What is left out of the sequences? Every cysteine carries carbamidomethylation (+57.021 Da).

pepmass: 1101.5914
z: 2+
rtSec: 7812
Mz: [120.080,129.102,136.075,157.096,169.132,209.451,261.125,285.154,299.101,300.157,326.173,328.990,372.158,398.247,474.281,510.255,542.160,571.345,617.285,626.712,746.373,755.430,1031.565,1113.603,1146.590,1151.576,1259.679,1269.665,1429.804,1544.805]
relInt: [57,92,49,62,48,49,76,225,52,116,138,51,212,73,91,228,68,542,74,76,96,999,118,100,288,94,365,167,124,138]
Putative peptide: GVQLM[Oxidation]LDAVIDYLPSPLDVK (prob. 99%)
PTMs: oxidation on M5
Chemical formula: C100H164N22O31S
Precursor error: +1.3 ppm
Bonds covered: 10 of 19
Source protein: Elongation factor G (fusA, P68790)
Order not fixed by the main ion series: G1-V2, M5-D7, A8-V9, Y12-L13, P16-K20
Peak annotations: 129.102 is a2, 136.075 is Imm-Y, 157.096 is b2, 261.125 is int LM[Oxidation], 285.154 is b3, 300.157 is int LDA, 398.247 is b4, 510.255 is int PSPLD, 571.345 is y5, 755.430 is y7, 1031.565 is y9, 1146.590 is y10, 1259.679 is y11, 1429.804 is y13, 1544.805 is b14

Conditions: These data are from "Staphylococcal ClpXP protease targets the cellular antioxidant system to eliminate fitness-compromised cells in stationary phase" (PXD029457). The sample was prepared from Staphylococcus aureus. The enzyme used for digestion was trypsin. MS instrument: Orbitrap Fusion Lumos.